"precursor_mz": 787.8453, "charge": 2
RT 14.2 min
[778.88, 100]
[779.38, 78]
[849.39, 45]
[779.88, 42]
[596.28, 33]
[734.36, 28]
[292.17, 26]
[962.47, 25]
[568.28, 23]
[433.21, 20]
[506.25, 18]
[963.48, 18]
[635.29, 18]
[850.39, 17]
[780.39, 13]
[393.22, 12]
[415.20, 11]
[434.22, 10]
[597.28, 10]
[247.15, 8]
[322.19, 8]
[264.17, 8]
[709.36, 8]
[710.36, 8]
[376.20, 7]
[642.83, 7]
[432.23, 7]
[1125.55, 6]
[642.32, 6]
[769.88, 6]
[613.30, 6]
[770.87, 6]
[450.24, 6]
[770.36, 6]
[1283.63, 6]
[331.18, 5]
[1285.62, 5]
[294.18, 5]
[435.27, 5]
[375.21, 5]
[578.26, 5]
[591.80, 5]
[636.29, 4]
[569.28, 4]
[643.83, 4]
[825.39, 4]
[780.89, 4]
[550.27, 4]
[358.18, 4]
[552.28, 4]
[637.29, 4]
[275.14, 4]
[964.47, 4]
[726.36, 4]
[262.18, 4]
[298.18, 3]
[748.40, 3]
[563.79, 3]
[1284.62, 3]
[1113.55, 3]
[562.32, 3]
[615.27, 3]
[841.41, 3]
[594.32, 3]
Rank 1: QYTGYLDVEDEDK - 99%
Mods: none | Theoretical neutral mass: 1573.6784 Da | Intensity explained: 60% | Backbone bonds with an ion: 9 of 12 | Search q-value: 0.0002 | Protein match: Carboxypeptidase Y (PRC1, P00729) | Observed mass: 1573.676 Da | Cleavage: one end was not made by the enzyme
Annotation:
m/z 262.18: y2 +DK
m/z 506.25: y4 +DE
m/z 635.29: y5 +E
m/z 734.36: y6 +V
m/z 849.39: y7 +D
m/z 962.47: y8 +L
m/z 1125.55: y9 +Y
m/z 591.80: y10^2+ +G
m/z 1283.63: y11 +T
m/z 642.32: y11^2+
m/z 292.17: b2 +QY
m/z 393.22: b3 +T
m/z 450.24: b4 +G
m/z 613.30: b5 +Y
m/z 726.36: b6 +L
m/z 841.41: b7 +D
m/z 275.14: b2-NH3
m/z 375.21: b3-H2O
m/z 376.20: b3-NH3
m/z 432.23: b4-H2O
m/z 433.21: b4-NH3
m/z 596.28: b5-NH3
m/z 709.36: b6-NH3
m/z 264.17: a2
m/z 1285.62: a11
m/z 778.88: parent-H2O^2+
m/z 597.28: b5-NH3 M+1
m/z 636.29: y5 M+1
m/z 850.39: y7 M+1
m/z 963.48: y8 M+1
m/z 1284.62: y11 M+1

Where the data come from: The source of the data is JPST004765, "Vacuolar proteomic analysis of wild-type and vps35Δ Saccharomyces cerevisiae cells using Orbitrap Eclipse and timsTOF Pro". Sample organism: Saccharomyces cerevisiae. The proteins had been digested by trypsin. Fragment masses are of low resolution, good to about 0.5 m/z.